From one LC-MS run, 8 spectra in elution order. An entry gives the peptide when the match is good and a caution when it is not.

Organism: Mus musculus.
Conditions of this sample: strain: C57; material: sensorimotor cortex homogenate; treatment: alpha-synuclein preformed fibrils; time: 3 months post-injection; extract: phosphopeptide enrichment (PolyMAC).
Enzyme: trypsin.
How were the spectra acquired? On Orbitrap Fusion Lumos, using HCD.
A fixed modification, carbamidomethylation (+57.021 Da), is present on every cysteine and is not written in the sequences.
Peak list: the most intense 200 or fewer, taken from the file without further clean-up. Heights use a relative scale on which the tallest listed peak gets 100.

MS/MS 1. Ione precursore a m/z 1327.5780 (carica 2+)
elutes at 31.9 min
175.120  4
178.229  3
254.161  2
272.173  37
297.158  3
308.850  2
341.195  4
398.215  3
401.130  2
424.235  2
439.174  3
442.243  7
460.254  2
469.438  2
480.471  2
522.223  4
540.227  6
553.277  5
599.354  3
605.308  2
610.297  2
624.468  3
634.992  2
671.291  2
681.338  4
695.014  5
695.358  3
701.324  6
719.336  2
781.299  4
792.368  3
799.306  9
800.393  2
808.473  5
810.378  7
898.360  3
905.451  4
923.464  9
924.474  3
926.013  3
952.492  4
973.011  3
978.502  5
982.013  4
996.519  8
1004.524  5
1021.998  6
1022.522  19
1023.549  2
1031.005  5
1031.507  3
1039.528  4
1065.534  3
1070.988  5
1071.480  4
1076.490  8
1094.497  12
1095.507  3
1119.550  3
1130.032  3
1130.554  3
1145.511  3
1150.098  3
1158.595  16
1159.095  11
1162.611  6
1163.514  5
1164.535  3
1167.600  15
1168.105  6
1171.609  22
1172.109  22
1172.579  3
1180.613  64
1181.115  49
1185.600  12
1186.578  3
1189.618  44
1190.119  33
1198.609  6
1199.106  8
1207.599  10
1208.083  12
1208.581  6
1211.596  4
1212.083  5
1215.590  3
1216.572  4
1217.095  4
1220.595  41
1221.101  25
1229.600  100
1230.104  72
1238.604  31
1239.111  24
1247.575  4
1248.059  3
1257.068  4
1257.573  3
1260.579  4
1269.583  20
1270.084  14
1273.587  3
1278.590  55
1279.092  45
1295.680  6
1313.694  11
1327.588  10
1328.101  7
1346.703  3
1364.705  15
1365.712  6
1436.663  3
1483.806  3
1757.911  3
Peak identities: none
Suggested sequence: no reliable match

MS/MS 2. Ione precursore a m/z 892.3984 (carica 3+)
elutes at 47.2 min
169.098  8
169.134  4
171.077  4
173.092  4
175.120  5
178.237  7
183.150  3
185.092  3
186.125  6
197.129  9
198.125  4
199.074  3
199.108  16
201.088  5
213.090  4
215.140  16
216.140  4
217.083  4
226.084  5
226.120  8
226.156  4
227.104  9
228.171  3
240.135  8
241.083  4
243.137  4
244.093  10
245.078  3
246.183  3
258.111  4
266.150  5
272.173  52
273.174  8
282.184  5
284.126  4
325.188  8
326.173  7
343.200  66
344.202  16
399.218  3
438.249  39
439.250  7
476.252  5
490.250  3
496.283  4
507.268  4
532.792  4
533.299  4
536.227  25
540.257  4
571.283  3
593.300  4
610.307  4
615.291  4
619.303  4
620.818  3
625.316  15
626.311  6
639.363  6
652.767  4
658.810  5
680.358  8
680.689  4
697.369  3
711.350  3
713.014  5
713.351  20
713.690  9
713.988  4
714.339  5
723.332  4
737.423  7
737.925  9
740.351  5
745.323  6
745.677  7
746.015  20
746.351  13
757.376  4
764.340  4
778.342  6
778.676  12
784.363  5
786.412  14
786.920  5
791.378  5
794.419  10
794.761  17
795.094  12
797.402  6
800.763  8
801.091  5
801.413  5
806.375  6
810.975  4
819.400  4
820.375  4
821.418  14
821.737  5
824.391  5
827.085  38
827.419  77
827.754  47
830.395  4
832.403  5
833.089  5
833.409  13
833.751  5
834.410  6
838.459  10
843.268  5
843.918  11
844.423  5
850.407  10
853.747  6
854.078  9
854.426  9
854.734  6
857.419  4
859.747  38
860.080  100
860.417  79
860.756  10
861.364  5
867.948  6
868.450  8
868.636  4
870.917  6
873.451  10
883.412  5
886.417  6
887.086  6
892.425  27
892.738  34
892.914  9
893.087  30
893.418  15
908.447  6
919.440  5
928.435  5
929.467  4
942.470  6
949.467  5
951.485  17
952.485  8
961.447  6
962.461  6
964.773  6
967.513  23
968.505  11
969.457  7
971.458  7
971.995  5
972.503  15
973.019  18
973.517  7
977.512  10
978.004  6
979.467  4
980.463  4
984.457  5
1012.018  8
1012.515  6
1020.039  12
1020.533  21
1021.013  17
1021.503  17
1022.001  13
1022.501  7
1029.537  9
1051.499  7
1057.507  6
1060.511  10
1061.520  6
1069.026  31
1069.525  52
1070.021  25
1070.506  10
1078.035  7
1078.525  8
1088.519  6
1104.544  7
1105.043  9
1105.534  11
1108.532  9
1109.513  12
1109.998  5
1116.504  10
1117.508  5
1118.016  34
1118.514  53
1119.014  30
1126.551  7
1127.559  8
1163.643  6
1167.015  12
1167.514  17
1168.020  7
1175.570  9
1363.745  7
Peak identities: y1+ +R 175.120, y2+ +P 272.173, y4+ +PS(ph) 536.227, y21++ 1167.015, y21+++ 778.342, b2+ +KV 228.171, b3+ +D 343.200, b8+ 838.459, b9+ +E 967.513, b10++ +P 532.792, b11+ +V 1163.643, b13+ +SL 1363.745, b18++ 951.485, b20++ +AS(ph) 1070.506, y4-H3PO4+ 438.249, y7-H3PO4+ 843.268, y21-H3PO4++ 1118.016, b3-H2O+ 325.188, b3-NH3+ 326.173, b18-H2O++ 942.470, b21-H2O++ 1109.998, precursor-H3PO4+++ 859.747, precursor-H2O+++ 886.417, int PPTTV 496.283, y2+ 13C 273.174, b3+ 13C 344.202, y4-H3PO4+ 13C 439.250, y21+++ 13C 778.676, precursor-H3PO4+++ 13C 860.080, precursor-H3PO4+++ 13C2 860.417, precursor-H3PO4+++ 13C3 860.756, y21-H3PO4++ 13C 1118.514, y21-H3PO4++ 13C2 1119.014, y21++ 13C 1167.514, y21++ 13C2 1168.020
Suggested sequence: KVDPPTTVEPVSLGKADS(ph)AS(ph)PS(ph)PR
Confidence: likely, 65%
Other contenders: something unlisted - long shot, 35%

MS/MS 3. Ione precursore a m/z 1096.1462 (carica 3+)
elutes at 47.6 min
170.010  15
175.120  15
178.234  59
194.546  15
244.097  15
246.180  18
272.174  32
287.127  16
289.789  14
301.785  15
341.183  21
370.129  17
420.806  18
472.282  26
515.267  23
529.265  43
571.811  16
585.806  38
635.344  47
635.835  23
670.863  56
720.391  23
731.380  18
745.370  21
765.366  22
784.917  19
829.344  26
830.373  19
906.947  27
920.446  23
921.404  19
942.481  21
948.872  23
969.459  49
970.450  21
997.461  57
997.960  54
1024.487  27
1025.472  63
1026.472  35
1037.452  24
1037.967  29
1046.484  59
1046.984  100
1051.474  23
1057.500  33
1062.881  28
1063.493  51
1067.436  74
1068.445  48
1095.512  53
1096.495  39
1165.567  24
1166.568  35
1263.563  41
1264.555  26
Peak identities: y2+ +VK 246.180, b10+ 920.446, b11+ +H 1057.500, b11++ 529.265, b12++ +L 585.806, b13++ +V 635.344, b14++ +A 670.863, b15++ +V 720.391, b16++ +E 784.917, b18++ +ED 906.947, b19++ +A 942.481, precursor-H3PO4+++ 1063.493, int SGPV 341.183
Suggested sequence: GSGPVHISGQHLVAVEEDAES(ph)EDEDEEDVK
Confidence: very likely, 90%
Molecular formula: C132H205N36O60P; Theoretical neutral mass: 3285.3834 Da; Order taken from the database: G1-Q10, E17-D18, E20-D28, V29-K30

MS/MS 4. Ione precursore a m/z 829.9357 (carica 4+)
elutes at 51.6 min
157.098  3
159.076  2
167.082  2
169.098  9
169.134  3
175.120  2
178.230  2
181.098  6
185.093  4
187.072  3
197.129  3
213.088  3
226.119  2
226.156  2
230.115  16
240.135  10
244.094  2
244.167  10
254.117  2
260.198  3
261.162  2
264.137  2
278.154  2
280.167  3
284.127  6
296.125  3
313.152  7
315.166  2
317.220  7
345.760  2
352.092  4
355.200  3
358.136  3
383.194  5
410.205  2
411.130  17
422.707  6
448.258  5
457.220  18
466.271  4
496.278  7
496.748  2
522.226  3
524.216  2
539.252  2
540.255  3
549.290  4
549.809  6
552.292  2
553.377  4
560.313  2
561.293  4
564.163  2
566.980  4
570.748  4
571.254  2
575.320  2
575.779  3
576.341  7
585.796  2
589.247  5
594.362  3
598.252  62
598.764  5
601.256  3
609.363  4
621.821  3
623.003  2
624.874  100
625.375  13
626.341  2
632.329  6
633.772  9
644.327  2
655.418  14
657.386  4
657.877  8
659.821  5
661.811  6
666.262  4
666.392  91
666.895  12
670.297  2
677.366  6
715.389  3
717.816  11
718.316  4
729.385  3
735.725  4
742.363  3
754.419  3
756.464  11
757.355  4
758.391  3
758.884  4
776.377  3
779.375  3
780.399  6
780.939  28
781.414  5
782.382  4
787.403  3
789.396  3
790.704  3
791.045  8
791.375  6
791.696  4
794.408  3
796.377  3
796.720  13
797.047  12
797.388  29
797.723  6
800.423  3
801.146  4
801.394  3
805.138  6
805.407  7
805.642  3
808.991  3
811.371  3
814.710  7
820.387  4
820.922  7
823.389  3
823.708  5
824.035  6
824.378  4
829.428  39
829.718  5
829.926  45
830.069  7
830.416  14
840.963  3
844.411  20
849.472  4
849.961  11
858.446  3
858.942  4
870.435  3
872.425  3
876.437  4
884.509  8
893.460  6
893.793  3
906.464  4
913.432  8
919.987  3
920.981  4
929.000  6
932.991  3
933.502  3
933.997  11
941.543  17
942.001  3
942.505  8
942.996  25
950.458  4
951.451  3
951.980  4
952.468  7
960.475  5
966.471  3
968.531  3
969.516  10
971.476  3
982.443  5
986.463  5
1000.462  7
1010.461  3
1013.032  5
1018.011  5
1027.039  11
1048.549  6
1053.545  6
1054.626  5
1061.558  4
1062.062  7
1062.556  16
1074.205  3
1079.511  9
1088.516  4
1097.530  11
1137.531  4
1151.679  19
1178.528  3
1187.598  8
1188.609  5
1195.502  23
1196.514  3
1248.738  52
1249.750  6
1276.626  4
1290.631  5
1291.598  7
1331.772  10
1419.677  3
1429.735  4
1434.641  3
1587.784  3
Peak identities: y2+ +LK 260.198, y3+ +G 317.220, y6+ +PQL 655.418, y7+ +T 756.464, y8+ +Q 884.509, y9+ +G 941.543, y10+ +L 1054.626, y11+ +P 1151.679, y11++ 576.341, y12+ +P 1248.738, y12++ 624.874, b2+ +QP 226.119, y13-H2O+ 1331.772, y13-H2O++ 666.392, y15-H2O++ 780.939, b12-H3PO4+ 1290.631, b15-H3PO4++ 820.922, y12++ 13C 625.375, y13-H2O++ 13C 666.895, y12+ 13C 1249.750
Suggested sequence: QPQIT(ph)M(ox)IPPSAQPPRTQTPPLGQTPQLGLK
Confidence: toss-up, 60%
Other contenders: QPQITM(ox)IPPSAQPPRTQT(ph)PPLGQTPQLGLK - long shot, 20%; QPQITM(ox)IPPS(ph)AQPPRTQTPPLGQTPQLGLK - long shot, 5%; something unlisted - long shot, 15%
Same sequence; the site is what is uncertain.

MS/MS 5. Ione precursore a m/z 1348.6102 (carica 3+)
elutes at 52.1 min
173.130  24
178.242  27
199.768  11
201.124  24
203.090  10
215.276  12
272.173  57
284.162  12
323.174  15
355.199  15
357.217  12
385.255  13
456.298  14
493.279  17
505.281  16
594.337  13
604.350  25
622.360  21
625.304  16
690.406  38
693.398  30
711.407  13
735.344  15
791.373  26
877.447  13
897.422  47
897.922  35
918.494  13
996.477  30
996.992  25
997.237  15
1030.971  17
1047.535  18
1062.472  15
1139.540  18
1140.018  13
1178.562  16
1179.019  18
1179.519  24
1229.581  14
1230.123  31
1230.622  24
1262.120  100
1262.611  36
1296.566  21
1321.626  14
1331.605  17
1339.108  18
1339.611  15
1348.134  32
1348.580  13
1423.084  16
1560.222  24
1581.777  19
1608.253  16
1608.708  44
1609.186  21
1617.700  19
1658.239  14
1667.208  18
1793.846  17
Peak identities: y2+ +PR 272.173, y3+ +I 385.255, y4+ +A 456.298, y6+ +PH 690.406, y8+ +NN 918.494, y10+ +EM 1178.562, y15+ 1581.777, y15++ 791.373, y17+ +PD 1793.846, y17++ 897.422, y19++ +PT 996.477, y22++ +PTS(ph) 1179.019, b2+ +TV 201.124, b4+ +VG 357.217, b8+ 711.407, y20-H3PO4++ 1030.971, y31-H2O++ 1609.186, y32-H3PO4++ 1617.700, b7-H2O+ 622.360, b8-H2O+ 693.398, a2+ 173.130, int PSV 284.162, int PSVA 355.199, y17++ 13C 897.922, y22++ 13C 1179.519
Suggested sequence: TVVGPSVAPGNTAPS(ph)PSSPTS(ph)PTPDGTASSEMNNPHAIPR as its M+1 isotope
Confidence: toss-up, 40%
Other contenders: TVVGPSVAPGNTAPSPSS(ph)PTS(ph)PTPDGTASSEMNNPHAIPR as its M+1 isotope - long shot, 20%; TVVGPSVAPGNT(ph)APSPSSPTS(ph)PTPDGTASSEMNNPHAIPR as its M+1 isotope - long shot, 10%; TVVGPS(ph)VAPGNTAPSPSSPTS(ph)PTPDGTASSEMNNPHAIPR as its M+1 isotope - long shot, 5%; something unlisted - long shot, 25%
Same sequence; the site is what is uncertain.

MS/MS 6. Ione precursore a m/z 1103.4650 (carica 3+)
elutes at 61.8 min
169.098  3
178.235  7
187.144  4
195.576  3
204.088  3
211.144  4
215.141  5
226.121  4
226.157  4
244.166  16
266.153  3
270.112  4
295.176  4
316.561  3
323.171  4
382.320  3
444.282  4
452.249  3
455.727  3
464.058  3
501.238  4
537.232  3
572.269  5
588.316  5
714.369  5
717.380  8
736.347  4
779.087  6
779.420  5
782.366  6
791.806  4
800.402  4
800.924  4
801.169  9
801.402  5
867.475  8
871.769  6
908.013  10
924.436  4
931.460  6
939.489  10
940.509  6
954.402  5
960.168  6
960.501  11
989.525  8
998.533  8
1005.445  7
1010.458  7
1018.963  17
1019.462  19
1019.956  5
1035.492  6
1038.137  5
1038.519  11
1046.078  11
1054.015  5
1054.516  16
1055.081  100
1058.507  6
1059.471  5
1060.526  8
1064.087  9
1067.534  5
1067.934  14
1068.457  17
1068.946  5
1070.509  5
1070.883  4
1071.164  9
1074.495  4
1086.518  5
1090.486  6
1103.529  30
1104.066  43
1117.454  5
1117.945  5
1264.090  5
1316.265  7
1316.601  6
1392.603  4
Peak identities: y2+ +PK 244.166, y4+ +SL 444.282, y7+ +TGD 717.380, y9+ +DV 931.460, y10+ +E 1060.526, y14++ 736.347, b5+ 501.238, b6+ +A 572.269, y2-H2O+ 226.157, y21-H3PO4++ 1067.934, b8-H2O+ 782.366
Suggested sequence: AISNDALDSSTPGSEGS(ph)S(ph)PDAQEDVTGDSLPK as its M+1 isotope
Confidence: long shot, 25%
Other contenders: AISNDALDSSTPGS(ph)EGSS(ph)PDAQEDVTGDSLPK as its M+1 isotope - long shot, 20%; AISNDALDSST(ph)PGSEGSS(ph)PDAQEDVTGDSLPK as its M+1 isotope - long shot, 15%; AISNDALDSS(ph)TPGSEGSS(ph)PDAQEDVTGDSLPK as its M+1 isotope - long shot, 5%; something unlisted - long shot, 35%
Same sequence; the site is what is uncertain.

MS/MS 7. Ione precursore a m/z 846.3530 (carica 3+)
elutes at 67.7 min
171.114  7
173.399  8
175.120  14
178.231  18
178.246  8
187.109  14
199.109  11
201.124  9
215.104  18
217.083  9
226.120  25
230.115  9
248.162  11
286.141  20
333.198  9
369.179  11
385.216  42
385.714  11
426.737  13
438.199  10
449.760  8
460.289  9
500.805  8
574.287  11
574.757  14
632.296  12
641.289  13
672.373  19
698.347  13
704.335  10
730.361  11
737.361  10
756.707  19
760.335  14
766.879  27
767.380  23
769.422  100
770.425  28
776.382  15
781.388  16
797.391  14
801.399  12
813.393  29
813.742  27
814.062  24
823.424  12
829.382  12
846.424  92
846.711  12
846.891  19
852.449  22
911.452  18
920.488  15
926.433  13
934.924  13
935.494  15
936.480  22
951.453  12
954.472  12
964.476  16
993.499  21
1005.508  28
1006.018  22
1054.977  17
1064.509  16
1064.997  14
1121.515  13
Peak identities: y1+ +R 175.120, y4+ +ALT 460.289, y6+ +PD 672.373, y7+ +P 769.422, y7++ 385.216, b2+ +DV 215.104, b3+ +A 286.141, y8-H3PO4++ 426.737, y10-NH3++ 574.757, b4-H2O+ 369.179, a2+ 187.109, y7++ 13C 385.714, y7+ 13C 770.425
Suggested sequence: DVATS(ph)PIS(ph)PTENNTT(ph)PPDALTR
Confidence: toss-up, 40%
Other contenders: DVATSPIS(ph)PT(ph)ENNTT(ph)PPDALTR - long shot, 10%; DVAT(ph)SPIS(ph)PTENNTT(ph)PPDALTR - long shot, 5%; DVATS(ph)PIS(ph)PT(ph)ENNTTPPDALTR - long shot, 5%; something unlisted - toss-up, 40%
Same sequence; the site is what is uncertain.

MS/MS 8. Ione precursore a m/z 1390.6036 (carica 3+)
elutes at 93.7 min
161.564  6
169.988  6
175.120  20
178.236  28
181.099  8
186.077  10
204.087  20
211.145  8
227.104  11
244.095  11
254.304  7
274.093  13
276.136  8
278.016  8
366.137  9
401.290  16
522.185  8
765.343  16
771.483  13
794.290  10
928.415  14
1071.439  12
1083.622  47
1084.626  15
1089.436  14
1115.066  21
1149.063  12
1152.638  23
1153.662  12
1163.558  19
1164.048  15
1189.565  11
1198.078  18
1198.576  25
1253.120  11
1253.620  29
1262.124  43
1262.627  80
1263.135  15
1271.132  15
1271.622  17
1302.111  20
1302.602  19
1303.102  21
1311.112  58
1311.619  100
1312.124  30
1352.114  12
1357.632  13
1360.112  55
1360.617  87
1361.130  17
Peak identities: y1+ +R 175.120, y3+ +LL 401.290, y6+ +QEI 771.483, y9+ +PSQ 1083.622, y20++ 1163.558, y23++ +PES(ph) 1360.112, b7+ 765.343, b8+ +Y 928.415, y10-H3PO4+ 1152.638, y21-H3PO4++ 1198.078, y23-H3PO4++ 1311.112, b3-H2O+ 244.095, int PE 227.104, int FQ 276.136, y9+ 13C 1084.626, y21-H3PO4++ 13C 1198.576, y23-H3PO4++ 13C 1311.619, y23-H3PO4++ 13C2 1312.124, y23++ 13C 1360.617, y23++ 13C2 1361.130
Suggested sequence: SSSFQDLYCMMVPES(ph)PTSDYTEGPKS(ph)PSQQEILLR as its M+2 isotope
Confidence: likely, 80%
Other contenders: something unlisted - long shot, 20%